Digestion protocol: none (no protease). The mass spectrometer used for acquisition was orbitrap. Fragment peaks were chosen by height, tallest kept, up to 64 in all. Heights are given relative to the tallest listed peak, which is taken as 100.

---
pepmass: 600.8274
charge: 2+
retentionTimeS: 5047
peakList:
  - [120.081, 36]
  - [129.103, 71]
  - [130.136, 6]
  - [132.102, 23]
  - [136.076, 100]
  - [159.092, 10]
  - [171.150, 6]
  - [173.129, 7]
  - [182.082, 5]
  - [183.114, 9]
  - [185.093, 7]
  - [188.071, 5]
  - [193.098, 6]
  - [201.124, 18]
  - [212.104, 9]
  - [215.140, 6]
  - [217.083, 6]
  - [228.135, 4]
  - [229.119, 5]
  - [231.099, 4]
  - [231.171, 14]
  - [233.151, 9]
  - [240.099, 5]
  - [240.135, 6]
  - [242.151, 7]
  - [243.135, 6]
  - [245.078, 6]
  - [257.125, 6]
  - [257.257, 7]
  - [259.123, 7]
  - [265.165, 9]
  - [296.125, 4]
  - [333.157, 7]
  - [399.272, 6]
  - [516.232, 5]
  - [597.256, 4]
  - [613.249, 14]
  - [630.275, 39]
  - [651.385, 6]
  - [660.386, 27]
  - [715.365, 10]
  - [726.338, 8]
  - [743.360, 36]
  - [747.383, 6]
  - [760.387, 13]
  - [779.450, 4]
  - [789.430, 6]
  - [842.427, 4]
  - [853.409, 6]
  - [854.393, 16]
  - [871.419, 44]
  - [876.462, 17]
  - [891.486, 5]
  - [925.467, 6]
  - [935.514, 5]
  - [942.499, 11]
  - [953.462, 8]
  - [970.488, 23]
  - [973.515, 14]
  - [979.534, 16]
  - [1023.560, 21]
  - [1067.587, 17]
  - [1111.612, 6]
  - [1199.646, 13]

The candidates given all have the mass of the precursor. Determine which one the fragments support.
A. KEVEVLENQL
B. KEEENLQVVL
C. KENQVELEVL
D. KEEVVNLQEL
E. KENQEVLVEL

It is B, KEEENLQVVL. Matched b and y ions stand at 1 for A, 7 for B, 3 for C, 1 for D and 1 for E.

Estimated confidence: very high
Assignments:
y1: 132.102
y2: 231.171
b2-H2O: 240.135
b4: 516.232
b5-NH3: 613.249
b5: 630.275
a6: 715.365
b6-NH3: 726.338
b6: 743.360
b7-H2O: 853.409
b7-NH3: 854.393
b7: 871.419
a8: 942.499
b8-NH3: 953.462
b8: 970.488